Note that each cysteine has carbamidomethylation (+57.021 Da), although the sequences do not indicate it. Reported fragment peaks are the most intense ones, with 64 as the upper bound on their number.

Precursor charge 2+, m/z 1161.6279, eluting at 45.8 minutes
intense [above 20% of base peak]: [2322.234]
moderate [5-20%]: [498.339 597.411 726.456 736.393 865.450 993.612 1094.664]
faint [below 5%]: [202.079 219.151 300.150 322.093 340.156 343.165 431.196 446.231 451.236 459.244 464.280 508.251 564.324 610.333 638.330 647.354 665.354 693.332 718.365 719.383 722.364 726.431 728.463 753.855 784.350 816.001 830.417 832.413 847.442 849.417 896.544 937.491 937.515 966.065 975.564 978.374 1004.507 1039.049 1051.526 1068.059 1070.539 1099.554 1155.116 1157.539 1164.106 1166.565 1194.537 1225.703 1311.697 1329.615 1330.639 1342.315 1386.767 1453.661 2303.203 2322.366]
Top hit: FVGLFTAEAYETPAVEVPLIR (secure, 98%)
Theoretical neutral mass: 2321.2307 Da | Explained intensity: 65% | Backbone bonds with an ion: 12 of 20 | Source protein: NAD-specific glutamate dehydrogenase GdhZ (gdhZ, A0A0H3C571) | Protein's organism: Caulobacter vibrioides | Observed mass: 2321.241 Da | Order taken from the database: F1-F5, A14-V15, P18-R21
What each peak is: 498.339 y4+, 597.411 y5+, 726.456 y6+, 896.544 y8+, 993.612 y9+, 1094.664 y10+, 1386.767 y12+, 564.324 b5+, 665.354 b6+, 736.393 b7+, 865.450 b8+, 1099.554 b10+, 1329.615 b12+, 647.354 b6-H2O+, 847.442 b8-H2O+, 219.151 a2+, 2322.234 parent+

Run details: The biological material was derived from Caulobacter vibrioides NA1000. The sample: strain: NA1000; material: whole cells. Proteolytic enzyme: trypsin. MS/MS acquired on timsTOF Pro.